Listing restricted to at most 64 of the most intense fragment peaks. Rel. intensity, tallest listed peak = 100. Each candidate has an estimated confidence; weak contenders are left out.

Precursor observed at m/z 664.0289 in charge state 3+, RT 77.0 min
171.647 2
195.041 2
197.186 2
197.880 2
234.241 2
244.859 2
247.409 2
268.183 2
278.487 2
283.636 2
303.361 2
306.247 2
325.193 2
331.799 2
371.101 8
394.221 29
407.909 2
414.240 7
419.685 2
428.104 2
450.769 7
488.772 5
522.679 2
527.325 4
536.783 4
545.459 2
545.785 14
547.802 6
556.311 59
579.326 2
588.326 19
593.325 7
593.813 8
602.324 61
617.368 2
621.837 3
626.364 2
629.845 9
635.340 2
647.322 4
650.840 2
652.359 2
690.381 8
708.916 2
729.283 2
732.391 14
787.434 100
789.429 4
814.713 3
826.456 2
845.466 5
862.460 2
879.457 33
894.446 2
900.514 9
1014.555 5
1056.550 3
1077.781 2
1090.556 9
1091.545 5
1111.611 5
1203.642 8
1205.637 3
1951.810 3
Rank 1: FKLDLDFPNLPYLLD[-18.0106]GK (prob. 85%)
Mods: dehydration on D15
Formula: C97H144N20O25
Calculated mass: 1989.0611 Da
Backbone bonds with an ion: 10 of 16
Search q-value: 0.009
Protein match: Glutathione S-transferase Mu 3 (GSTM3, P21266)
Protein positions: 55-71
Taxon: Homo sapiens
Fragment assignments:
y7: 787.43
b10²⁺: 602.32
y10²⁺: 556.31
b7: 879.46
y7²⁺: 394.22
b9²⁺: 545.79
b6: 732.39
y11²⁺: 629.85
b9: 1090.56
y8: 900.51
b10: 1203.64
y6: 690.38
b10-NH3²⁺: 593.81
y4: 414.24
y8²⁺: 450.77
b10-H2O²⁺: 593.33
y10-NH3²⁺: 547.80
y10: 1111.61
y9: 1014.56
b14²⁺: 845.47
y5: 527.33
b9-H2O²⁺: 536.78
b5: 617.37
b11²⁺: 650.84

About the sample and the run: Sample organism: Homo sapiens. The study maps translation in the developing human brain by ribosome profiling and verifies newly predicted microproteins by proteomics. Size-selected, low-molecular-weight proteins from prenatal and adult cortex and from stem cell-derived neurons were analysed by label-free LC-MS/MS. Digest: trypsin. Tandem mass spectra were obtained on LTQ Orbitrap Velos by means of CID fragmentation.